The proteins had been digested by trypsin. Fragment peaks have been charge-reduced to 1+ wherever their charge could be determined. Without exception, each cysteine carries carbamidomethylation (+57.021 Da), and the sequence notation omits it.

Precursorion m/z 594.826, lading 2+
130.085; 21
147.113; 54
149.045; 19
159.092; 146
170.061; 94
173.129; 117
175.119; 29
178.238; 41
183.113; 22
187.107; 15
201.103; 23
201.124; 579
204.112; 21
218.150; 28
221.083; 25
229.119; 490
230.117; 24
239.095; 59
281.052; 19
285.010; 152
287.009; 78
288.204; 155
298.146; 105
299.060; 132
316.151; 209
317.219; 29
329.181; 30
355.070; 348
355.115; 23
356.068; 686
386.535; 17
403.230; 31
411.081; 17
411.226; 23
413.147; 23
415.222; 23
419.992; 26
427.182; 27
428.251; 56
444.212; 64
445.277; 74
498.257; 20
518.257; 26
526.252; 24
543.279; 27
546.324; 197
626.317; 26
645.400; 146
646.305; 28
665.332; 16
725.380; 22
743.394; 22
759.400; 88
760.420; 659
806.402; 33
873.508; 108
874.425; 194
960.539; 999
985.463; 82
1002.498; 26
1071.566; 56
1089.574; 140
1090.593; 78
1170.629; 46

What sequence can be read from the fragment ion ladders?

Converting the precursor at m/z 594.826 (2+) to neutral mass gives 1187.637 Da.

y series, read from the C-terminus, starting from water plus a proton (19.018):
y1 147.113: +128.095 = K
y2 218.150: +71.037 = A
y3 317.219: +99.069 = V
y4 445.277: +128.058 = Q
y5 546.324: +101.047 = T
y6 645.400: +99.076 = V
y7 760.420: +115.020 = D
y8 873.508: +113.088 = L/I
y9 960.539: +87.031 = S
y10 1089.574: +129.035 = E
MH+ exceeds the last y ion by 99.07, corresponding to V

b ions, from the N-terminus, starting at a proton (1.007):
b2 229.119: +228.112 = a gap consistent with D + L/I, or E + V, or M + P
b3 316.151: +87.032 = S

VESIDVTQVAK is the matched peptide, and its calculated mass is 1187.640 Da. The mass differences alone cannot distinguish L from I.

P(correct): 99%
Peak annotations: {"147.113": "y1", "218.150": "y2", "317.219": "y3", "445.277": "y4", "546.324": "y5", "645.400": "y6", "760.420": "y7", "873.508": "y8", "960.539": "y9", "1089.574": "y10", "229.119": "b2", "316.151": "b3", "130.085": "y1-NH3", "428.251": "y4-NH3", "743.394": "y7-NH3", "1071.566": "y10-H2O", "411.226": "b4-H2O", "526.252": "b5-H2O", "201.124": "a2", "329.181": "internal VTQ", "415.222": "internal SIDV", "444.212": "internal DVTQ"}